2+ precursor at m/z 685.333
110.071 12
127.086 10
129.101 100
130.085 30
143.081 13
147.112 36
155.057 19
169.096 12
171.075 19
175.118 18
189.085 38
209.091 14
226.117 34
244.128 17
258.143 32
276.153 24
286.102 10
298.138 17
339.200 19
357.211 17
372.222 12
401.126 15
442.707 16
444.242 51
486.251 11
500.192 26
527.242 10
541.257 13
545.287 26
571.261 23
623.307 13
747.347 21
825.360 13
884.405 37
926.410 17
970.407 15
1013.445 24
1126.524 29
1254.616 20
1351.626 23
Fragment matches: y1-H2O (129.101), y4 (444.242), y8 (884.405), y1 (147.112), b2-H2O (226.117), y2-H2O (258.143), y1-NH3 (130.085), y10 (1126.524), y5 (545.287), y9 (1013.445), y2 (276.153), y7 (747.347), y11 (1254.616), b3-H2O (339.200), PAE internal (298.138), b8 (926.410), b2 (244.128), b3 (357.211), y8^2 (442.707), b5 (623.307), b7 (825.360), PA internal (169.096), H immonium (110.071), b4 (486.251)
Proposed peptide: DKLEHSDTPAEK [secure, 99%]
Molecular formula: C57H92N16O23
Calculated mass: 1368.6521 Da
Order not shown by the fragments: S6-D7, P9-A10

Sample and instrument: Proteins were digested with trypsin. Measured on Q Exactive. Peaks come from MaxQuant's processed lists, in which most multiply charged fragments are given as 1+.